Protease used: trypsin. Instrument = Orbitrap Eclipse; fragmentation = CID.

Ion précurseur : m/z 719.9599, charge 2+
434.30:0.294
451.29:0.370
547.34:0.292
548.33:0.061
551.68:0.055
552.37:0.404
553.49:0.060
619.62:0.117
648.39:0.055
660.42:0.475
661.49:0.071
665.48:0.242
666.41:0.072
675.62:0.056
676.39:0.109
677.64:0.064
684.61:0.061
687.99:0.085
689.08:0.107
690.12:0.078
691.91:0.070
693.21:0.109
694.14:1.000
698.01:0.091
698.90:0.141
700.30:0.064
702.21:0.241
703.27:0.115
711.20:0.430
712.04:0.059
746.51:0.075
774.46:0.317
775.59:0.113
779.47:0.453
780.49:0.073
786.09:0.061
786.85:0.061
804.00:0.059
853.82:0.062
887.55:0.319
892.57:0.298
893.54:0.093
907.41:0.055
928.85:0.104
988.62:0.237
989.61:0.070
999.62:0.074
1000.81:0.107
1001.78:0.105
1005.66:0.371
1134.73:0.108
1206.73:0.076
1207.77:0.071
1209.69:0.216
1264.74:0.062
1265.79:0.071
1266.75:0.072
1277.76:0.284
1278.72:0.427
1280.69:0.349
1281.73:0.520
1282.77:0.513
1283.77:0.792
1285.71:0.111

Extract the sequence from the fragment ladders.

Precursor: m/z 719.9599; charge: 2+; neutral mass: 1437.905 Da.

With water plus a proton (19.018) as the starting point, the y ladder from the C-terminus reads:
y2 552.37: +533.35 = perhaps K(+304.21) + T (order unknown)
y 892.57: +340.20 = unidentified residues
y 1005.66: +113.09 = L/I
From the final y ion to the full peptide (MH+): 433.25 = E with the terminal +304.21

Reading from the N-terminal end, the b series starts at a proton (1.007):
b2 547.34: +546.33 = perhaps E + L/I, after taking off the terminal +304.21 (order unknown)
b3 660.42: +113.08 = L/I
b4 774.46: +114.04 = N
b5 887.55: +113.09 = L/I
b6 988.62: +101.07 = T
Last b -> MH+ - H2O (whole peptide): 432.28 = K(+304.21)

The peptide [+304.2071]-ELLNLTK[+304.2071] is the match, with a theoretical mass of 1437.905 Da. The mass differences alone cannot distinguish L from I.

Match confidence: 0.99
Peak identities:
552.37,y(2)
779.47,y(4)
892.57,y(5)
1005.66,y(6)
547.34,b(2)
660.42,b(3)
774.46,b(4)
887.55,b(5)
988.62,b(6)
434.30,y(1)-NH3
989.61,b(6) M+1